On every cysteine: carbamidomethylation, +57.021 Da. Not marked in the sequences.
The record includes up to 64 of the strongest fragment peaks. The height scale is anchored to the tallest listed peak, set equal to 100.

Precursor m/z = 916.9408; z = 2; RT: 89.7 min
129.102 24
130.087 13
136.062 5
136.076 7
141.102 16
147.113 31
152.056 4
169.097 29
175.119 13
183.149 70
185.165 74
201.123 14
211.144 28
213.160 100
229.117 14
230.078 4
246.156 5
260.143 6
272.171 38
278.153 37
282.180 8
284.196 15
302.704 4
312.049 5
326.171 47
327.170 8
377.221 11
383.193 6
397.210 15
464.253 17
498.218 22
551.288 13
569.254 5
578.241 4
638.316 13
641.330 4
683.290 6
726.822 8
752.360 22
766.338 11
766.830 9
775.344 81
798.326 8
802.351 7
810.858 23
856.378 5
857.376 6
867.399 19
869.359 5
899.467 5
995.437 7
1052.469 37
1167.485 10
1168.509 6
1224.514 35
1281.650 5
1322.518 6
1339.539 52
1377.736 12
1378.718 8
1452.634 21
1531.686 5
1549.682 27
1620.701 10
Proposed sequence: LVAPLDGDGQDNSSSVMK
Confidence: high
Mods: none
Monoisotopic mass: 1831.8622 Da
Precursor error: +2.6 ppm
Matched intensity: 86%
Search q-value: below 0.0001
Protein: Peroxisomal biogenesis factor 3 (prx-3, Q18028)
Annotated peaks:
  147.113 y1
  278.153 y2
  377.221 y3
  464.253 y4
  551.288 y5
  638.316 y6
  752.360 y7
  867.399 y8
  995.437 y9
  498.218 y9²⁺
  1052.469 y10
  1167.485 y11
  1224.514 y12
  1339.539 y13
  1452.634 y14
  726.822 y14²⁺
  1549.682 y15
  775.344 y15²⁺
  1620.701 y16
  810.858 y16²⁺
  213.160 b2
  284.196 b3
  129.102 y1-H2O
  130.087 y1-NH3
  260.143 y2-H2O
  1322.518 y13-NH3
  1531.686 y15-H2O
  766.338 y15-H2O²⁺
  766.830 y15-NH3²⁺
  802.351 y16-NH3²⁺
  185.165 a2
  141.102 AP-CO internal
  169.097 AP internal
  183.149 PL-CO internal
  201.123 LD-CO internal
  211.144 PL internal
  229.117 LD internal
  230.078 DN internal
  282.180 APL internal
  326.171 PLD internal
  383.193 PLDG internal
  397.210 APLD internal

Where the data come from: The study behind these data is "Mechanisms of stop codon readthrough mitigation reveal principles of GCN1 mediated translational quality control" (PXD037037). Organisms in this study: Caenorhabditis elegans and Homo sapiens. Proteins were subjected to digestion with trypsin. The spectra come from Q Exactive HF, and fragmentation was by HCD.